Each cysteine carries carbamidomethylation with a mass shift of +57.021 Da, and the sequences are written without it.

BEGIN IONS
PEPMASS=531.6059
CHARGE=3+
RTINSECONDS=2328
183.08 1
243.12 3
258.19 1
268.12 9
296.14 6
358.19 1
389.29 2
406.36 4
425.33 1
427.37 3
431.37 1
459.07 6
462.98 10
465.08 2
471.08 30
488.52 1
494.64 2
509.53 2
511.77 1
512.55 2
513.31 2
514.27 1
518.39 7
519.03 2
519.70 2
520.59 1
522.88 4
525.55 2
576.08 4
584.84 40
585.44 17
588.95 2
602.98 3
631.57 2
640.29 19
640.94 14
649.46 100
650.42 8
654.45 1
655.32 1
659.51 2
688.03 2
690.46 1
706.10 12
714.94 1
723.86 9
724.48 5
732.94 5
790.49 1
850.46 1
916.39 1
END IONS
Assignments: 406.36 y6^2, 462.98 y7^2 +L, 584.84 y9^2 +DE, 649.46 y10^2 +E, 706.10 y11^2 +I, 471.08 y11^3, 296.14 b3 +(-17.03)-QAI, 602.98 b10^2, 723.86 b12^2 +IE, 518.39 y8-H2O^2, 640.29 y10-H2O^2, 268.12 a3
Peptide call: (-17.03)-QAIEDELREHIEK
Assignment confidence: confident, 99%
PTMs: cyclisation to pyroglutamate on the N-terminus
Theoretical neutral mass: 1591.7842 Da
Mass error: +7.3 ppm
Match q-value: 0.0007
Observed mass: 1591.796 Da

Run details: Experimental condition: run type: standard; material: synthetic tryptic peptide pool. The peptide ions were fragmented by CID; the mass spectrometer was Orbitrap Fusion ETD. Expect fragment mass errors of up to 0.5 m/z. The sample consists of synthetic peptides.